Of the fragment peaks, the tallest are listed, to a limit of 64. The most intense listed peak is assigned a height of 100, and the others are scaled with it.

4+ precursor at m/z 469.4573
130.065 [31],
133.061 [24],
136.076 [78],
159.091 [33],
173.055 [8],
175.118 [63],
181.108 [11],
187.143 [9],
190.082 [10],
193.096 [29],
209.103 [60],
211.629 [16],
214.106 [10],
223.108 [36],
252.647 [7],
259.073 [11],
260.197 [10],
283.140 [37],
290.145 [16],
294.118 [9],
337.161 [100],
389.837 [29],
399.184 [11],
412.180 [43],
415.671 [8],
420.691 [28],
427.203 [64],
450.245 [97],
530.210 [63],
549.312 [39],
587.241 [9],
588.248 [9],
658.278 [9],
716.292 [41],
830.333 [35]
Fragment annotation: 136.08 imm. Y, 159.09 imm. W, 175.12 y1, 181.11 a2, 209.10 b2, 214.11 y3++, 290.15 y2, 337.16 b3, 415.67 y6++, 427.20 y3, 450.25 b4, 530.21 y4, 549.31 b5, 716.29 y5, 830.33 y6
Peptide: AHQLVM[+15.9949]EGYNWCHDR
How sure: secure
PTMs: oxidation on M6
Elemental formula: C80H115N25O24S2
Calculated monoisotopic mass: 1873.7988 Da
Bonds covered: 10 of 14
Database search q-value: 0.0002
Residues the ladder does not order: A1-H2, M6-Y9

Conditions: Sample source (organism): Xenopus laevis. Protease: trypsin. Source instrument: Q Exactive Plus.